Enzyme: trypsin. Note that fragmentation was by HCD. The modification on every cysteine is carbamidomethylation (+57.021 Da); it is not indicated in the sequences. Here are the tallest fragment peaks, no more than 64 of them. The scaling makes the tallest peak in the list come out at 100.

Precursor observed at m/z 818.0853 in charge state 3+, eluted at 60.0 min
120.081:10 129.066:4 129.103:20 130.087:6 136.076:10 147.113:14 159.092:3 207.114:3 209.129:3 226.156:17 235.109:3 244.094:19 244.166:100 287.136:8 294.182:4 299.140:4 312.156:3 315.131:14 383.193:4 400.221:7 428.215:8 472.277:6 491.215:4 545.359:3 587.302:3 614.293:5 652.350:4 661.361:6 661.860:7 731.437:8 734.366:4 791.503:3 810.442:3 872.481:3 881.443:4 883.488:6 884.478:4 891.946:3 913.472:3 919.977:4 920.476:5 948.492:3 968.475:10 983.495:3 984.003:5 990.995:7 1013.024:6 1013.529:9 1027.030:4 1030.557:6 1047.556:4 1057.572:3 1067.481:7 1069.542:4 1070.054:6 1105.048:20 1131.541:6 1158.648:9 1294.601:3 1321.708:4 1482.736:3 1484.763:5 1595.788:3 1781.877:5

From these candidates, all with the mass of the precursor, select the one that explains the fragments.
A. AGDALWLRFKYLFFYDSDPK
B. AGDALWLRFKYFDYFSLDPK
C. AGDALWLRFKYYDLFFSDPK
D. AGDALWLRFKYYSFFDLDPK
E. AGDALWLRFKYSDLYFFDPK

It's D: AGDALWLRFKYYSFFDLDPK.

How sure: 0.99
Identified fragments: 147.113 = y1 | 244.166 = y2 | 472.277 = y4 | 587.302 = y5 | 734.366 = y6 | 881.443 = y7 | 968.475 = y8 | 1131.541 = y9 | 1294.601 = y10 | 919.977 = y14++ | 1013.024 = y15++ | 129.066 = b2 | 244.094 = b3 | 315.131 = b4 | 428.215 = b5 | 614.293 = b6 | 883.488 = b8 | 1030.557 = b9 | 1158.648 = b10 | 1321.708 = b11 | 661.361 = b11++ | 1484.763 = b12 | 990.995 = b16++ | 1105.048 = b18++ | 129.103 = y1-H2O | 130.087 = y1-NH3 | 226.156 = y2-H2O | 1013.529 = b9-NH3 | 652.350 = b11-H2O++ | 287.136 = a4 | 400.221 = a5 | 207.114 = int SF-CO | 235.109 = int SF | 491.215 = int FDLD | 545.359 = int LRFK | 120.081 = Imm-F | 136.076 = Imm-Y | 159.092 = Imm-W | 661.860 = b11++ isotope | 920.476 = y14++ isotope